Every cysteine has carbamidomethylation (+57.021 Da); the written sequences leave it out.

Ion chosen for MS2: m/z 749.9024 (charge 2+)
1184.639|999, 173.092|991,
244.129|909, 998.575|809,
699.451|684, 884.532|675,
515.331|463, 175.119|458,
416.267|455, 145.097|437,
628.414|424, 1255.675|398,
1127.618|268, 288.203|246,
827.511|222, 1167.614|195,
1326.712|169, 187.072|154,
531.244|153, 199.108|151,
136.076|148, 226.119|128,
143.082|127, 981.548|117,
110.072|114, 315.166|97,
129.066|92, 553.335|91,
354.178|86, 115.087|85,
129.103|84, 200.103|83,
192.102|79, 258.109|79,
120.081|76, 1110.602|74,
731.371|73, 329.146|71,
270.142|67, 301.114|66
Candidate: TAAAGENGQALVQIR - 0.99
Theoretical neutral mass: 1497.7900 Da | Precursor mass error: +0.2 ppm | Bond coverage: 12 of 14 | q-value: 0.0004
Fragment matches: {"y(11)": 1184.639, "b(2)": 173.092, "b(3)": 244.129, "y(9)": 998.575, "y(6)": 699.451, "y(8)": 884.532, "y(4)": 515.331, "y(1)": 175.119, "a(2)": 145.097, "y(5)": 628.414, "y(12)": 1255.675, "y(10)": 1127.618, "y(2)": 288.203, "y(7)": 827.511, "y(11)-NH3": 1167.614, "y(13)": 1326.712, "int. GE": 187.072, "b(3)-H2O": 226.119, "int. AA": 143.082, "y(9)-NH3": 981.548, "b(4)": 315.166, "int. AG": 129.066, "b(5)-H2O": 354.178, "int. AA-CO": 115.087, "int. QA": 200.103, "int. AGE": 258.109, "int. AAGE": 329.146, "int. GEN": 301.114}

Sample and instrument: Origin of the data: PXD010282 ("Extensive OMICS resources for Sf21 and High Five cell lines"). The study covers Spodoptera frugiperda and Trichoplusia ni. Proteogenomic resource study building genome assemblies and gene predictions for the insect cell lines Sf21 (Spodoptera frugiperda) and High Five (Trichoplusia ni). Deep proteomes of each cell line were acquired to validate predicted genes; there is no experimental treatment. Sample details: strain: Sf21; material: cells; extract: tryptic peptides, high pH reversed-phase prefractionated; method: MaxQuant Andromeda peak list, HCD FTMS. Digestion protease: trypsin. Multiply charged fragments may be listed at their singly charged m/z, since the data were charge-deconvoluted.